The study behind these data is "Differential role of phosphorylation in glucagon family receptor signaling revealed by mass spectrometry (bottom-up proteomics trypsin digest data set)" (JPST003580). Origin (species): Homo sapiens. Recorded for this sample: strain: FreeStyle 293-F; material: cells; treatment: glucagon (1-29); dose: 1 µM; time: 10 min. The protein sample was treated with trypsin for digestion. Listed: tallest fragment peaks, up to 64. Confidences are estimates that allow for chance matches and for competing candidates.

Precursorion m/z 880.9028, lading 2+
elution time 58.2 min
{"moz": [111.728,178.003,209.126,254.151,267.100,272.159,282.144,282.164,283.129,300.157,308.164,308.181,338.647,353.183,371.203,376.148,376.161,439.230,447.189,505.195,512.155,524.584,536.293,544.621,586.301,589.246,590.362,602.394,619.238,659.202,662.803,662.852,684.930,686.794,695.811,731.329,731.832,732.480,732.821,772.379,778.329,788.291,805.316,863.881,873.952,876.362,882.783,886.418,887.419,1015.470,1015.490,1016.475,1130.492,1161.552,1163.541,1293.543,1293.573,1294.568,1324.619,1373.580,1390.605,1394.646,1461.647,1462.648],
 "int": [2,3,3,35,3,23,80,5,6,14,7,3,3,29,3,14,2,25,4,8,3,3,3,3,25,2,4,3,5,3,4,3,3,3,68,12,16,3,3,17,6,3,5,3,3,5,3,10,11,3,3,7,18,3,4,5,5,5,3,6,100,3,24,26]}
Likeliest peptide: [Carbamidomethyl]-ELAPYDENWFYTR (25%); E[Carbamidomethyl]LAPYDENWFYTR (20%)
Too few site-determining ions to place the modification firmly.
Measured neutral mass: 1759.791 Da
Fragment annotation for the first candidate:
a2: 272.159
b2-H2O: 282.144
b2: 300.157
b3-H2O: 353.183
y3: 439.230
internal APYD: 447.189
internal PYDE: 505.195
y4: 586.301
internal PYDEN: 619.238
y10-H2O++: 686.794
y10++: 695.811
y11++: 731.329
y11++ iso1: 731.832
y5: 772.379
internal PYDENW: 805.316
y6: 886.418
y6 iso1: 887.419
y7: 1015.470
y8: 1130.492
y9: 1293.543
y10-NH3: 1373.580
y10: 1390.605
y11: 1461.647
y11 iso1: 1462.648